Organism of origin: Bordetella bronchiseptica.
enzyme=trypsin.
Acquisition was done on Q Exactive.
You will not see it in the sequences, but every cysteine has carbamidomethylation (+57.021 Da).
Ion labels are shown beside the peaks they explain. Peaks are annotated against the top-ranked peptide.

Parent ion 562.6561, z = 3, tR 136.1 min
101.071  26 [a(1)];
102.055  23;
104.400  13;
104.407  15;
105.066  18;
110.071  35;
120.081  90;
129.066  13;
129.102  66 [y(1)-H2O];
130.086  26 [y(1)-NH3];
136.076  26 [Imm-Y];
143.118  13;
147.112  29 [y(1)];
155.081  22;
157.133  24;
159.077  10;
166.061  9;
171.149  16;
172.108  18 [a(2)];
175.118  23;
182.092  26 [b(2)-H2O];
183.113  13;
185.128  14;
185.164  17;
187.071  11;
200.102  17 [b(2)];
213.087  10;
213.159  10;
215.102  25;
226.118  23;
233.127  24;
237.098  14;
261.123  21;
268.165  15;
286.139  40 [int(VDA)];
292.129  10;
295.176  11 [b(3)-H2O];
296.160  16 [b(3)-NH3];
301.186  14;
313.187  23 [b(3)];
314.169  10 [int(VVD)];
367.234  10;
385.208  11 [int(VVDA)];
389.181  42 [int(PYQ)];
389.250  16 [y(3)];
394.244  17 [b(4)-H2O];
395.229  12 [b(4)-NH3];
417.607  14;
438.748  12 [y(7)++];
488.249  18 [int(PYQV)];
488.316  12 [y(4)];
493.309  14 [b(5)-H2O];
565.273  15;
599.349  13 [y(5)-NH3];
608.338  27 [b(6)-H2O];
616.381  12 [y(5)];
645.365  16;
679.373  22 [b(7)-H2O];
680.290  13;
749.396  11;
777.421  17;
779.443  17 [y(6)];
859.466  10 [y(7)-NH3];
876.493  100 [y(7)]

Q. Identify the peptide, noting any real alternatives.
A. QAIVVDAIPYQVNKK
Estimated confidence: firm, 99%
Competing matches: none close

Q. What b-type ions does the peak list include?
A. b2 and b3.